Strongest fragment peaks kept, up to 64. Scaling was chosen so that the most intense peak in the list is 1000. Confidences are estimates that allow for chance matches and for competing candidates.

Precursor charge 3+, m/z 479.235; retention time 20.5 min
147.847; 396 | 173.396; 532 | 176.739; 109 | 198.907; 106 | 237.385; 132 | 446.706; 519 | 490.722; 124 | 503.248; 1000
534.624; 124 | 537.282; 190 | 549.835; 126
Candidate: ESTILSDEEKER [possible]
Assignments: 446.71 y7++ | 503.25 y8++

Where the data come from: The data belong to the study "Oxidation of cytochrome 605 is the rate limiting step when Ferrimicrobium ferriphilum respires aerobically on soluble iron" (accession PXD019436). Taxon: Ferrimicrobium acidiphilum DSM 19497. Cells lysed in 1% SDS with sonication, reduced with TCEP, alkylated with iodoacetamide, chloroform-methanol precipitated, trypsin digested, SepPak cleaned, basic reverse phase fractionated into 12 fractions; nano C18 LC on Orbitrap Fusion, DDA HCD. Sample details: run type: fraction series; strain: DSM 19497; material: cells; fraction: basic reverse phase fraction 09. The protein sample was treated with trypsin for digestion. Instrument: Orbitrap Fusion (fragmentation by HCD).